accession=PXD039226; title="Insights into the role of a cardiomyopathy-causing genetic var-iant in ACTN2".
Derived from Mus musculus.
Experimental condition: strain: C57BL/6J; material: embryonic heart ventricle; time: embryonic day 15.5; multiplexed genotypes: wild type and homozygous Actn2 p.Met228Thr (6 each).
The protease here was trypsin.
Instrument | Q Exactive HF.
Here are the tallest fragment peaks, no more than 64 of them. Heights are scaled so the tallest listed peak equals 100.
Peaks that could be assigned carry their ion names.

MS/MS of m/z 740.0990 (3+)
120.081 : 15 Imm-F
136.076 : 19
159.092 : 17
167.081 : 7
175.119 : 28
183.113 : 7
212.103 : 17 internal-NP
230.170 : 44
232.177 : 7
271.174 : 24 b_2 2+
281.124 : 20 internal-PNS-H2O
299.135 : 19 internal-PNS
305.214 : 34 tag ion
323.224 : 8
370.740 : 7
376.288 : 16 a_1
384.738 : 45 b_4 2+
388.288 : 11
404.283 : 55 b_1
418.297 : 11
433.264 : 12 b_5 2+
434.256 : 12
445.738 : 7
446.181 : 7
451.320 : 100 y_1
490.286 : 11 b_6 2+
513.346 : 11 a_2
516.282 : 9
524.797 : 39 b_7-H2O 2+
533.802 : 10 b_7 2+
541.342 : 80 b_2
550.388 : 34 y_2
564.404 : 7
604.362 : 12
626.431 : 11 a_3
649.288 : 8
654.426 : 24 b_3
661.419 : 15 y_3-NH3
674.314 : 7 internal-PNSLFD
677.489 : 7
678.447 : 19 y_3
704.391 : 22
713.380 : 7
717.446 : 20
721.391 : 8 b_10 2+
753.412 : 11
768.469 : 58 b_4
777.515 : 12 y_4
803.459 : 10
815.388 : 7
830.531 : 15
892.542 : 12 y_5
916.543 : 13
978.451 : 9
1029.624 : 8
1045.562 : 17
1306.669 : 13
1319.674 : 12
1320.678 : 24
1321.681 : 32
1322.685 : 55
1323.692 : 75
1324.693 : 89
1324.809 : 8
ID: (+304.21)-VHINPNSLFDVQVK(+304.21)
Certainty: secure
Modified residues: a TMTpro tag on the N-terminus and a TMTpro tag on K14; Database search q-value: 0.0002; Residues the ladder does not order: L8-F9
Probable second peptide in the scan: (+304.21)-EGLLLWC(+57.02)QR, charge 2, m/z 739.91; its peaks: 175.119: y_1; 604.362: b_3; 649.288: y_4; 717.446: b_4; 830.531: b_5; 1045.562: y_8